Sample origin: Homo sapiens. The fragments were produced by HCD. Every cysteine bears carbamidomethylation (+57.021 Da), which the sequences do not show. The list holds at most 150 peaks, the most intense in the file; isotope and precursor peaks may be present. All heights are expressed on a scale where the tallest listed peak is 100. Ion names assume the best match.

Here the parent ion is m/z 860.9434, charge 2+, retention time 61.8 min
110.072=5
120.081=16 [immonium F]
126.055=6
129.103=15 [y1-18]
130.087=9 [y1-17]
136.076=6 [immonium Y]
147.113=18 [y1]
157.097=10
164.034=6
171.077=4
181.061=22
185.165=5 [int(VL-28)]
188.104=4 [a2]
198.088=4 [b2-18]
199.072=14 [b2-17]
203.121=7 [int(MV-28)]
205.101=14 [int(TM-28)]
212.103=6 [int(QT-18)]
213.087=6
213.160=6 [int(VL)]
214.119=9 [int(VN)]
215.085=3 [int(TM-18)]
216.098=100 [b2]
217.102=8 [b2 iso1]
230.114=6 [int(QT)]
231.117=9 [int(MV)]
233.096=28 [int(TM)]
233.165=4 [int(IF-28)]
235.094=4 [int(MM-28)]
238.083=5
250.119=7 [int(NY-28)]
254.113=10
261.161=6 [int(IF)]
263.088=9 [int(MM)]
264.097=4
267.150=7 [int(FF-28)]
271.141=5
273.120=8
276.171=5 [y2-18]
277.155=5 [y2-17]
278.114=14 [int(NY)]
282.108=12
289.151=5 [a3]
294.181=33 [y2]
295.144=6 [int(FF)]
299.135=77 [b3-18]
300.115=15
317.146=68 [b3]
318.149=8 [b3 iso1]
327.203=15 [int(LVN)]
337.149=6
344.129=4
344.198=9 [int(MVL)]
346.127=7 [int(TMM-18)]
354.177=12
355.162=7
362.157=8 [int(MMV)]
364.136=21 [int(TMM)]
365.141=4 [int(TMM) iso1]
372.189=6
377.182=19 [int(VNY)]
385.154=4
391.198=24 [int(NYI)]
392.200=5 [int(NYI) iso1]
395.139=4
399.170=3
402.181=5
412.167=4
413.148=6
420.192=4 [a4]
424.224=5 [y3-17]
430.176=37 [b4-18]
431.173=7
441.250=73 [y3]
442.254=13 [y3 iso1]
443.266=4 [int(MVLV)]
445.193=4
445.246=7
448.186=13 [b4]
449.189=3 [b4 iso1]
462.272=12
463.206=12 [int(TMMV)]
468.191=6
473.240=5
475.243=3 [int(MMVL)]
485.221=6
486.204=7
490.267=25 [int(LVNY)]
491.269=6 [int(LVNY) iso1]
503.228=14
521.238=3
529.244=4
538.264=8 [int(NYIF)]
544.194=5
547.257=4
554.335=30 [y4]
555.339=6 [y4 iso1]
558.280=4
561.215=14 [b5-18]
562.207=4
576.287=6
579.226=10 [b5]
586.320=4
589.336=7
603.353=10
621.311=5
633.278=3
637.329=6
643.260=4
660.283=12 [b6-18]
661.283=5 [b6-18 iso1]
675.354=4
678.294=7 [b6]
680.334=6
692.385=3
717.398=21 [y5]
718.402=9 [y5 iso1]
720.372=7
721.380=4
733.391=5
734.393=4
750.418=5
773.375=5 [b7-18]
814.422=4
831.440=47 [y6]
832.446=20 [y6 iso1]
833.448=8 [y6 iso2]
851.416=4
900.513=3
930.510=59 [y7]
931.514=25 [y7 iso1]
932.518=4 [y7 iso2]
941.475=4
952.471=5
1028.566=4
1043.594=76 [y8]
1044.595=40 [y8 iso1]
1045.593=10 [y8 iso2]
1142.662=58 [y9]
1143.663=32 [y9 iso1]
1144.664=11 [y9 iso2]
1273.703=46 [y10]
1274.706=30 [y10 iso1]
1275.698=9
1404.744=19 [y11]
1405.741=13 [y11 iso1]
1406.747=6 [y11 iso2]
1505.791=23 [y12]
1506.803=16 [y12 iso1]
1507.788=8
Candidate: SQTMMVLVNYIFFK (0.99)
Modifications: none | Bonds covered: 12 of 13 | Source protein: Alpha-1-antichymotrypsin (SERPINA3, P01011) | Observed mass: 1719.872 Da | Order not fixed by the main ion series: S1-Q2